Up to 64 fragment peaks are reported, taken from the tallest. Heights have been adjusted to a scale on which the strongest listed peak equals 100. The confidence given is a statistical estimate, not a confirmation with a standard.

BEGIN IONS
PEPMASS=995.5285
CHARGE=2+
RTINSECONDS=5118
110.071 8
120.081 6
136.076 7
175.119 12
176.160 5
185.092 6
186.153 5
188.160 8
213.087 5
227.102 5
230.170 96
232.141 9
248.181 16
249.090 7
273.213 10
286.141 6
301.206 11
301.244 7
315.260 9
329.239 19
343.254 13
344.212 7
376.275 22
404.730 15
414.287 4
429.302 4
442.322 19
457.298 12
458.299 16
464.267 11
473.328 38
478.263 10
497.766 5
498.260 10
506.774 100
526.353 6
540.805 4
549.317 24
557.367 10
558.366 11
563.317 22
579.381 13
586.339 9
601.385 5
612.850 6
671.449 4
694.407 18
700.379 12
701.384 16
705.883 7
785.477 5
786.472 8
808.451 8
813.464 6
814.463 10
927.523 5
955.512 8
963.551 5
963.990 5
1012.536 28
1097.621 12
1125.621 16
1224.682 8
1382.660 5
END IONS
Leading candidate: (tmt)-VIHDNFGIVEGLM(ox)TTV
ID confidence: 0.99
PTMs: a TMT 6/10/11-plex tag on the N-terminus and oxidation on M13 | Monoisotopic mass: 1989.0444 Da | Precursor mass error: -1.0 ppm | Backbone bonds with an ion: 10 of 15 | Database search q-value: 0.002 | Precursor neutral mass: 1989.042 Da | Order taken from the database: E10-G11, L12-V16
Peak labels: b1 at 329.239; b2 at 442.322; b3 at 579.381; b4 at 694.407; b5 at 808.451; b6 at 955.512; b7 at 1012.536; b8 at 1125.621; b8(2+) at 563.317; b9 at 1224.682; b9(2+) at 612.850; b11(2+) at 705.883; a1 at 301.244; a6 at 927.523; int. VEG at 286.141; H immonium at 110.071; F immonium at 120.081; tag ion at 230.170

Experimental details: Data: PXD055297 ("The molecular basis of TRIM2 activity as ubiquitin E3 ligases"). The study's record names Homo sapiens and Mus musculus. Sample details: method: TMT isobaric labelling, high pH reversed-phase fractionation, nanoLC-MS/MS DDA; fraction: fraction 3. Proteins were subjected to digestion with trypsin. Peptides were fragmented with HCD.